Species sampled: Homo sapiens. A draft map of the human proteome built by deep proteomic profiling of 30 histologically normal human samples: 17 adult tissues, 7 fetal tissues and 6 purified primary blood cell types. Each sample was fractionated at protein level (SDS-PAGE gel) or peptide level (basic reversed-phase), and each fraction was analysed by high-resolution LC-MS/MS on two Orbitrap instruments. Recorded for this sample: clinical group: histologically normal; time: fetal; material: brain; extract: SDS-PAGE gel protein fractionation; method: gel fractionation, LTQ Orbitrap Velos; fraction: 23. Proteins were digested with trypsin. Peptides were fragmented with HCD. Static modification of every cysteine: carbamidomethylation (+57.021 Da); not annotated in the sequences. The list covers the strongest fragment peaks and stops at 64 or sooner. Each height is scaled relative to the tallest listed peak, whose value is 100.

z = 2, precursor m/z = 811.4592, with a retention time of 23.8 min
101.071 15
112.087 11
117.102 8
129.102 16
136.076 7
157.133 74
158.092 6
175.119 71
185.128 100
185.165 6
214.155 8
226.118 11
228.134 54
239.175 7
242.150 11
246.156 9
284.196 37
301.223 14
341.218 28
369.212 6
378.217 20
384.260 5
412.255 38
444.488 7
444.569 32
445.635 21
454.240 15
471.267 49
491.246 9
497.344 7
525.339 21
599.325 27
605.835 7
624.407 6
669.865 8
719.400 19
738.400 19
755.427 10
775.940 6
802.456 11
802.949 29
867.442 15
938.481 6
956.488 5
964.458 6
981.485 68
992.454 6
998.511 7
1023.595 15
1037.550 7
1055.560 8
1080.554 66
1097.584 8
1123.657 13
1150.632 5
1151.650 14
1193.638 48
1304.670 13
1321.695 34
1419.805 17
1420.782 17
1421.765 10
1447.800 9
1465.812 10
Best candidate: AIVQLVNERQPQAR
Posterior probability: 99%
Runners-up: none
PTMs: none | Chemical formula: C69H120N24O21 | Theoretical neutral mass: 1620.9060 Da | Precursor mass error: -1.3 ppm | Matched intensity: 81% | Protein: Platelet-activating factor acetylhydrolase IB subunit alpha1 (PAFAH1B3, Q15102) | Position in protein: 119-132 | Taxon: Homo sapiens | Neutral mass: 1620.904 Da
Assignments:
| m/z | ion |
|---|---|
| 185.128 | b2 |
| 157.133 | a2 |
| 175.119 | y1 |
| 981.485 | y8-NH3 |
| 1080.554 | y9-NH3 |
| 228.134 | int(VQ) |
| 471.267 | y4 |
| 1193.638 | y10-NH3 |
| 412.255 | b4 |
| 284.196 | b3 |
| 1321.695 | y11-NH3 |
| 802.949 | parent-NH3++ |
| 341.218 | int(IVQ) |
| 599.325 | y5 |
| 525.339 | b5 |
| 738.400 | y6-NH3 |
| 719.400 | y12++ |
| 1419.805 | a13 |
| 101.071 | imm. Q |
| 454.240 | y4-NH3 |
| 867.442 | y7-NH3 |
| 1023.595 | b9 |
| 1151.650 | b10 |
| 1123.657 | a10 |
| 242.150 | int(QL) |
| 112.087 | imm. R-NH3 |
| 802.456 | parent-H2O++ |
| 226.118 | int(QP) |
| 755.427 | y6 |
| 246.156 | y2 |
| 491.246 | y8-NH3++ |
| 1447.800 | b13 |
| 669.865 | y11++ |
| 214.155 | int(QL-CO) |
| 1097.584 | y9 |
| 497.344 | a5 |
| 605.835 | y10++ |
| 998.511 | y8 |
| 775.940 | y13++ |
| 158.092 | y1-NH3 |
| 624.407 | b6 |
| 384.260 | a4 |